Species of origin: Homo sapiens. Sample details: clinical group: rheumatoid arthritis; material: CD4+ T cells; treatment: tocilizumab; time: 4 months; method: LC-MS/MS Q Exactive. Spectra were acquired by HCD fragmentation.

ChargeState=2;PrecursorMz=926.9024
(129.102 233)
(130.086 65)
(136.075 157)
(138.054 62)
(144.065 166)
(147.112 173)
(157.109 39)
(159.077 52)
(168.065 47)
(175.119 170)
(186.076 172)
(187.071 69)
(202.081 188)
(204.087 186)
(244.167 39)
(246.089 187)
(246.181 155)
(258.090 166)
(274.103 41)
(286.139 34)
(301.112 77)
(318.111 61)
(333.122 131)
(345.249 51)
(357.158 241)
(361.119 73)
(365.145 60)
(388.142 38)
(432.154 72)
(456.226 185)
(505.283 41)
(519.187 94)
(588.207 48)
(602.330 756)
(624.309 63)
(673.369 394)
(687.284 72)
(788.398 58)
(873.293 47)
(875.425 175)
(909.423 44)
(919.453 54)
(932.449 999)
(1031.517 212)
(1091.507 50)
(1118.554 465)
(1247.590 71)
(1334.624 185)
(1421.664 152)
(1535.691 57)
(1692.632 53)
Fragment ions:
147.112 → y(1)+
246.181 → y(2)+
345.249 → y(3)+
505.283 → y(4)+
602.330 → y(5)+
673.369 → y(6)+
788.398 → y(7)+
875.425 → y(8)+
932.449 → y(9)+
1031.517 → y(10)+
1118.554 → y(11)+
1247.590 → y(12)+
1334.624 → y(13)+
1421.664 → y(14)+
1535.691 → y(15)+
187.071 → b(2)+
318.111 → b(3)+
432.154 → b(4)+
519.187 → b(5)+
129.102 → y(1)-H2O+
130.086 → y(1)-NH3+
588.207 → b(6)-H2O+
159.077 → a(2)+
202.081 → int. NS
246.089 → int. MN
258.090 → int. PC[Carbamidomethyl]
274.103 → int. SDA
333.122 → int. MNS
357.158 → int. PC[Carbamidomethyl]V
361.119 → int. DMN
456.226 → int. PC[Carbamidomethyl]VV
Potential peptides:
1) ADMNSSESVGSDAPC[Carbamidomethyl]VVK | 99%
Mods: carbamidomethylation on C15
Calculated mass: 1851.7979 Da
Matched intensity: 78%
Measured neutral mass: 1851.790 Da
Residues whose order the peaks leave open: A1-D2